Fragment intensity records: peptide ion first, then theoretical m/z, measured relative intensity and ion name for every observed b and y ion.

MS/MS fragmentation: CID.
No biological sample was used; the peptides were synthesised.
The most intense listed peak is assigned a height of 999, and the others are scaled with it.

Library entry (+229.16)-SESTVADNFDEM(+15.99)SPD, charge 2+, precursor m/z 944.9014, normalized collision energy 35
318.130	150	y3
446.245	100	b2
465.165	100	y4
533.277	75	b3
594.208	75	y5
634.325	175	b4
709.234	225	y6
733.393	999	b5
804.430	549	b6
856.303	350	y7
919.457	524	b7
970.346	150	y8
1033.500	175	b8
1085.373	225	y9
1156.410	549	y10
1180.568	375	b9
1255.478	75	y11
1295.595	125	b10
1424.638	225	b11
1571.673	250	b12
1572.601	375	y14
1658.705	400	b13

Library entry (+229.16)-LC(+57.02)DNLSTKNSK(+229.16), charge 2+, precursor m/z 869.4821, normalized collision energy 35
343.254	110	b1
376.276	999	y1
447.266	130	y6²⁺
463.308	180	y2
503.285	370	b2
503.808	150	y7²⁺
560.830	340	y8²⁺
577.351	60	y3
581.310	200	b8²⁺
618.312	569	b3
638.332	150	b9²⁺
681.848	609	b10²⁺
698.359	80	y10²⁺
705.446	110	y4
732.355	170	b4
806.493	320	y5
845.439	400	b5
893.525	10	y6
932.471	40	b6
1006.609	60	y7
1033.519	30	b7
1120.652	360	y8
1161.614	70	b8
1235.679	180	y9
1275.656	130	b9
1362.688	460	b10
1395.710	60	y10

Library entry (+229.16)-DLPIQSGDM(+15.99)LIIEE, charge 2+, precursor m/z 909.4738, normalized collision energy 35
277.103	28	y2
345.197	125	b1
390.187	222	y3
458.281	333	b2
503.271	69	y4
616.355	69	y5
668.418	500	b4
763.391	28	y6
796.477	472	b5
878.418	69	y7
883.509	166	b6
935.439	139	y8
940.530	55	b7
1022.471	180	y9
1055.557	69	b8
1150.530	277	y10
1202.592	153	b9
1315.677	194	b10
1360.667	194	y12
1428.761	999	b11
1473.750	28	y13
1541.845	305	b12

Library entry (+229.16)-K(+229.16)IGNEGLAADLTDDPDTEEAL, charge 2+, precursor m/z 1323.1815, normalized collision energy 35
587.428	110	b1
700.512	60	b2
714.417	300	b10²⁺
757.534	40	b3
770.959	80	b11²⁺
774.352	210	y7
821.482	50	b12²⁺
871.577	120	b4
878.996	250	b13²⁺
889.379	40	y8
936.509	999	b14²⁺
985.036	60	b15²⁺
1000.619	170	b5
1042.549	200	b16²⁺
1057.641	80	b6
1093.073	40	b17²⁺
1105.453	20	y10
1157.594	170	b18²⁺
1170.725	200	b7
1218.537	60	y11
1222.116	350	b19²⁺
1241.762	260	b8
1257.634	330	b20²⁺
1312.799	20	b9
1427.826	480	b10
1475.638	10	y14
1540.910	140	b11
1641.958	60	b12
1645.744	20	y16
1756.984	270	b13
1774.786	10	y17
1872.011	519	b14
1945.851	10	y19

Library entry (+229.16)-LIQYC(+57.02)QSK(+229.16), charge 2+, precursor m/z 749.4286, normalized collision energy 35
343.254	609	b1
376.276	450	y1
456.338	669	b2
457.734	40	y5²⁺
463.308	370	y2
521.763	20	y6²⁺
578.305	110	y7²⁺
584.397	899	b3
591.366	250	y3
907.491	210	b5
914.460	909	y5
1035.549	250	b6
1042.519	929	y6
1122.582	290	b7
1155.603	999	y7

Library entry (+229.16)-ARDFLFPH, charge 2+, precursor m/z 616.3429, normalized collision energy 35
253.130	310	y2
301.207	20	b1
330.679	10	y5²⁺
360.206	20	b4²⁺
400.198	60	y3
416.748	60	b5²⁺
457.308	40	b2
490.282	400	b6²⁺
513.282	20	y4
538.808	829	b7²⁺
572.335	490	b3
660.350	290	y5
719.404	30	b4
775.377	20	y6
832.488	200	b5
931.478	10	y7
979.556	999	b6
1076.609	130	b7

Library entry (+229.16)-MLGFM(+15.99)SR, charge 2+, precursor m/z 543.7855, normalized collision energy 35
175.119	240	y1
262.151	150	y2
307.142	10	y5²⁺
361.211	719	b1
363.684	10	y6²⁺
409.186	60	y3
474.295	739	b2
531.316	370	b3
556.255	60	y4
613.276	430	y5
678.385	999	b4
726.360	749	y6
825.420	599	b5
912.452	340	b6

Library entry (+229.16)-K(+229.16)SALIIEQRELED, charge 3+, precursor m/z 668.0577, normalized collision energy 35
294.218	61	b1²⁺
337.734	102	b2²⁺
373.252	673	b3²⁺
429.794	877	b4²⁺
486.336	958	b5²⁺
516.254	20	y8²⁺
542.878	999	b6²⁺
607.400	917	b7²⁺
661.315	41	y5
671.429	61	b8²⁺
674.460	20	b2
745.497	41	b3
749.479	20	b9²⁺
789.374	326	y6
814.001	163	b10²⁺
858.581	122	b4
870.543	245	b11²⁺
918.416	224	y7
935.064	102	b12²⁺
971.665	61	b5
1031.500	347	y8
1144.584	143	y9
1257.668	102	y10

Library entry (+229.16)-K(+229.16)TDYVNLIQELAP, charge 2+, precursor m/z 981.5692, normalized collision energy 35
646.884	20	b7²⁺
703.426	50	b8²⁺
767.456	60	b9²⁺
803.503	30	b3
831.977	300	b10²⁺
888.519	509	b11²⁺
924.038	999	b12²⁺
1065.635	10	b5
1405.846	20	b8